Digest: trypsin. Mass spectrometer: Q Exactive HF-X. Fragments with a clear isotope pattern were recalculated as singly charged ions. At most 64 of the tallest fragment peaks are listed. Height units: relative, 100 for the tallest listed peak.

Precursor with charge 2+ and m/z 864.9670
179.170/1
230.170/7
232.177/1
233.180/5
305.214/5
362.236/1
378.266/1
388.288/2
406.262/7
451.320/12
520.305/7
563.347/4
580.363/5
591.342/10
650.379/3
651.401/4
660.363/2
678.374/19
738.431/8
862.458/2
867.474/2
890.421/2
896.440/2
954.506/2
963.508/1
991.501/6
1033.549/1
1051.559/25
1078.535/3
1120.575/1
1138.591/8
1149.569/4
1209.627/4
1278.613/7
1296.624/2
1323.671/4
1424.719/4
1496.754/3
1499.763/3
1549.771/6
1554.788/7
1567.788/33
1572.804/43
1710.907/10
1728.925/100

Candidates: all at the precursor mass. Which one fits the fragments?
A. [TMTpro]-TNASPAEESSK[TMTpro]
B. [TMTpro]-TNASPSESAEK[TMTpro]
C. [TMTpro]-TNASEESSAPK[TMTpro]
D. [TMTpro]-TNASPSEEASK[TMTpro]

Answer: B
Per candidate, the matched b and y ions number 11 for A, 19 for B, 10 for C and 15 for D.

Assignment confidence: very strong
Labelled peaks:
- y1 +K[TMTpro], 451.320
- y2 +E, 580.363
- y3 +A, 651.401
- y4 +S, 738.431
- y5 +E, 867.474
- y6 +S, 954.506
- y7 +P, 1051.559
- y8 +S, 1138.591
- y9 +A, 1209.627
- y10 +N, 1323.671
- b1 +[TMTpro]-T, 406.262
- b2 +N, 520.305
- b3 +A, 591.342
- b4 +S, 678.374
- b6 +PS, 862.458
- b7 +E, 991.501
- b8 +S, 1078.535
- b9 +A, 1149.569
- b10 +E, 1278.613
- y7-18, 1033.549
- y8-18, 1120.575
- b4-18, 660.363
- a1, 378.266
- a3, 563.347
- a4, 650.379
- a7, 963.508
- precursor, 1728.925
- cleaved tag, 305.214